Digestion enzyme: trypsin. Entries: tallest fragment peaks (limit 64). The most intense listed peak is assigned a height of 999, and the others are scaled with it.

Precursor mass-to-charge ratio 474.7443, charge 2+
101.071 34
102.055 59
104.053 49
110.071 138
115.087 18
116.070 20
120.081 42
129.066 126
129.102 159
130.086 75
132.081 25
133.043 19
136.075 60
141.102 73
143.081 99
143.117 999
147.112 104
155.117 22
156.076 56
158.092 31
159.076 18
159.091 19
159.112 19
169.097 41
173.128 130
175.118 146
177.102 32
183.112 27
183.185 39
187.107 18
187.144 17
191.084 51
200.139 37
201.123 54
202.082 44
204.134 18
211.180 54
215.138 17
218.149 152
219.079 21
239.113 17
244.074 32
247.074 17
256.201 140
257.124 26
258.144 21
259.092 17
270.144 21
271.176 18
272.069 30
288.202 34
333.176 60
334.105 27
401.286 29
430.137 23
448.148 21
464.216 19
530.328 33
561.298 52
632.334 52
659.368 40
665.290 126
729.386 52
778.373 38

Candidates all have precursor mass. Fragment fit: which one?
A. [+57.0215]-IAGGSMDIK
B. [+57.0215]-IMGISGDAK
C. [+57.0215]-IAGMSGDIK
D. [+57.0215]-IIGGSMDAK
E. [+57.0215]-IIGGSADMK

D, peptide [+57.0215]-IIGGSMDAK. Match counts for b and y ions: 2 for A, 4 for B, 2 for C, 6 for D and 4 for E.

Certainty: fairly high, 90%
Ion assignments: a1 143.117, y1-18 129.102, y2 218.149, a2 256.201, y7 665.290, y1 147.112, y1-17 130.086, y3 333.176, y2-17 201.123, int SM-28 191.084, immonium M 104.053, int GGS 202.082, y8 778.373, y2-18 200.139, int SMD 334.105, int SM 219.079, y4 464.216, int MD 247.074